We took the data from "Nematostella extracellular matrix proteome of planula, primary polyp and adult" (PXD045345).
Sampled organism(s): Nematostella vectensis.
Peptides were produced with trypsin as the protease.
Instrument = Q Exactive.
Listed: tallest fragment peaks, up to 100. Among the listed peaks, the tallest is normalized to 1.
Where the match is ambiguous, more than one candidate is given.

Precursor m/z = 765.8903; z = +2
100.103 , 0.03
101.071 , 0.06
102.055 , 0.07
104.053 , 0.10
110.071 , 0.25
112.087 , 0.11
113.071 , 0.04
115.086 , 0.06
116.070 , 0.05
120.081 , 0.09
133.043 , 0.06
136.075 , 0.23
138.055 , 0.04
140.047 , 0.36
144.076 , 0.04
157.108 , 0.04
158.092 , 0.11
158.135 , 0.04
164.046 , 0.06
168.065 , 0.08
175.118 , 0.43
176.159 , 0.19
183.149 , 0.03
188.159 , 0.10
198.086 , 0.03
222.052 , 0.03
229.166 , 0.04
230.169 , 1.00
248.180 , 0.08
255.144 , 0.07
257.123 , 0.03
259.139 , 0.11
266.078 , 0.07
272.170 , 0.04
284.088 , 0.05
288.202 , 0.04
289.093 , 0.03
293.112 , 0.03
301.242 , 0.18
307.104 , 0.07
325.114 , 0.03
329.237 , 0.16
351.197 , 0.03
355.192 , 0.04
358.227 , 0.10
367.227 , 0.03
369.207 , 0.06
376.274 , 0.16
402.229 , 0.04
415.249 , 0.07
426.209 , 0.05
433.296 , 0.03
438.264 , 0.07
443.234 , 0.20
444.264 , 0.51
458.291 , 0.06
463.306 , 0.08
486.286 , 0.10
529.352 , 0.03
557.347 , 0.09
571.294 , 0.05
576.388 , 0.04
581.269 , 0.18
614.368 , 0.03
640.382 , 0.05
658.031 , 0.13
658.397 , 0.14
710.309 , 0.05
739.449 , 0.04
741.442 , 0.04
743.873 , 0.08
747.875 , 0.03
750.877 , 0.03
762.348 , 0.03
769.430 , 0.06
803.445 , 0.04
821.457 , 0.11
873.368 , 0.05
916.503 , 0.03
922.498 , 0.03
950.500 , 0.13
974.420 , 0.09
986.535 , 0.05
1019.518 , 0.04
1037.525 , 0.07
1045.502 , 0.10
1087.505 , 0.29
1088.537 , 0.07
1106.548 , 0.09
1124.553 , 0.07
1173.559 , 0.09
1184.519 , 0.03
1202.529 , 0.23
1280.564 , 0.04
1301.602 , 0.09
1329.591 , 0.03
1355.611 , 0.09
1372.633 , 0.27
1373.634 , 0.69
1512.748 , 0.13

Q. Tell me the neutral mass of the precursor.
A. From (m/z − 1.00728) × 2 we get 1529.766 Da.

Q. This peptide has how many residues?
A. The peptide is 11 residues long.

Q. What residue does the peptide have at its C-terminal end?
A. R, that is, arginine.

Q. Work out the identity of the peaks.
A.
  102.055 immonium E
  104.053 immonium M
  112.087 immonium R-NH3
  136.075 immonium Y
  157.108 y1-H2O
  158.092 y1-NH3
  175.118 y1
  230.169 whole tag
  259.139 y2-NH3
  301.242 a1
  329.237 b1
  444.264 b2
  529.352 a3
  557.347 b3
  581.269 y5
  640.382 b4-H2O
  658.397 b4
  710.309 y6
  803.445 b5-H2O
  821.457 b5
  873.368 y7
  950.500 b6
  974.420 y8
  1019.518 b7-H2O
  1037.525 b7
  1087.505 y9
  1106.548 b8-H2O
  1124.553 b8
  1184.519 y10-H2O
  1202.529 y10

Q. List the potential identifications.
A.
1. [TMT6plex]-VDLTYESSMTR [almost certain]